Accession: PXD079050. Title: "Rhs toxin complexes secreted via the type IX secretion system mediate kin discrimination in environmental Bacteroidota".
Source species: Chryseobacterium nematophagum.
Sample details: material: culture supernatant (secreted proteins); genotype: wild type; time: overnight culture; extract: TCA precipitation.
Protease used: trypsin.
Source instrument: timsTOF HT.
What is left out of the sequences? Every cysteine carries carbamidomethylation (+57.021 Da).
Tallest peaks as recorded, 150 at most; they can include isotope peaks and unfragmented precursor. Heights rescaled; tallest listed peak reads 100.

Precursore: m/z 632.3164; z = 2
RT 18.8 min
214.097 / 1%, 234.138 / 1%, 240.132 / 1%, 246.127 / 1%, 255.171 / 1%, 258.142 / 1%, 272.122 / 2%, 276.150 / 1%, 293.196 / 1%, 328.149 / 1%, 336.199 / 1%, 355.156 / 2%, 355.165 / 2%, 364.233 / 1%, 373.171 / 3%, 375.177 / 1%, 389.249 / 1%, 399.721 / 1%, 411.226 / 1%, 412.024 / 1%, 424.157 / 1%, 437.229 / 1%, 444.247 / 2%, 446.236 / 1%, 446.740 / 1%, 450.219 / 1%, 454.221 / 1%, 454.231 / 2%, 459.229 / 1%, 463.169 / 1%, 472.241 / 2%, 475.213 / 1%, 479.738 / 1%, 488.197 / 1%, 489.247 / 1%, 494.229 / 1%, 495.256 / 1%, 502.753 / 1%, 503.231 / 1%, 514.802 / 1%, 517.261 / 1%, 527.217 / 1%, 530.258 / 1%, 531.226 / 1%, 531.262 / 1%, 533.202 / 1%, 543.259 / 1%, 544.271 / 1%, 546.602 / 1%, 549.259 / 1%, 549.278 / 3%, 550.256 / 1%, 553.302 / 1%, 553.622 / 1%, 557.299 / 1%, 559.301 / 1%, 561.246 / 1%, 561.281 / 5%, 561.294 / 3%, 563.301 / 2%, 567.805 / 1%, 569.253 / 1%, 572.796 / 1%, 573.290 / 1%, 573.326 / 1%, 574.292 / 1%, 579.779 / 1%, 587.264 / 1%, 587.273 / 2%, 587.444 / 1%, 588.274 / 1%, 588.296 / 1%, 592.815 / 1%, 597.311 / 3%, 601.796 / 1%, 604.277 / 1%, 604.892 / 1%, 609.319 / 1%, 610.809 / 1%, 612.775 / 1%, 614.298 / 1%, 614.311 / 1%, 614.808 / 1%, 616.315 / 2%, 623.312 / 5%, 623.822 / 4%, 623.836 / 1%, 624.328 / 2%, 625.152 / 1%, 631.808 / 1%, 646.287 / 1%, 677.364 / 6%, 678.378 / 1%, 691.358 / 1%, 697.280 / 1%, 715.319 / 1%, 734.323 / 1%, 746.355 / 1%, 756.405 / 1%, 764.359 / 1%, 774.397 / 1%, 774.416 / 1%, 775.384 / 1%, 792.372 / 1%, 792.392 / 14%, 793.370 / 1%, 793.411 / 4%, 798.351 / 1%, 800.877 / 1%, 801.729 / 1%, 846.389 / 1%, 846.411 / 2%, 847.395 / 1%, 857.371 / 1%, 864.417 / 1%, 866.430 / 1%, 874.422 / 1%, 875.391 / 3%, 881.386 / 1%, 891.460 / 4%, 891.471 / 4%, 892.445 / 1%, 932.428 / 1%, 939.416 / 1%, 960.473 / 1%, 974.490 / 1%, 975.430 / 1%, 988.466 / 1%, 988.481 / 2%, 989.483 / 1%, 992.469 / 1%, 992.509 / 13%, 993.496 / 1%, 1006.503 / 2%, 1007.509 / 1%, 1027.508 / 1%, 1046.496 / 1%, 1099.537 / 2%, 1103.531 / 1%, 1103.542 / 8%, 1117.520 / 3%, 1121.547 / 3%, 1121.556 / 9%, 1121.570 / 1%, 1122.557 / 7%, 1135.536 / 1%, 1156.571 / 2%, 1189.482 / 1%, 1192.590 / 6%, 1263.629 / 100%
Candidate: AAETVDKCIEK (0.99)
Modifications: only the fixed ones | Formula: C52H90N14O20S | Calculated monoisotopic mass: 1262.6177 Da | Share of listed intensity explained: 66% | Protein: 2,3-bisphosphoglycerate-independent phosphoglycerate mutase (gpmI, A0A3M7TFB7) | Position in protein: 419-429 | Protein's organism: Chryseobacterium nematophagum | Precursor neutral mass: 1262.618 Da | Residues whose order the peaks leave open: none
Ions assigned: 258.14 y2-H2O, 272.12 b3, 355.17 b4-H2O, 373.17 b4, 437.23 y7-H2O++, 444.25 a5, 446.24 y7++, 446.74 y7++ M+1, 454.23 b5-H2O, 472.24 b5, 503.23 int VDKC, 531.26 y4-H2O, 549.28 y4, 550.26 b10-H2O++, 561.28 y9++, 569.25 b6-H2O, 587.27 b6, 588.27 b6 M+1, 623.31 parent-H2O++, 677.36 y5, 792.39 y6, 847.40 a8, 857.37 b8-H2O, 874.42 y7-NH3, 875.39 b8, 891.46 y7, 974.49 y8-H2O, 988.48 b9, 989.48 b9 M+1, 992.51 y8, 1103.54 y9-H2O, 1117.52 b10, 1121.55 y9, 1192.59 y10, 1263.63 parent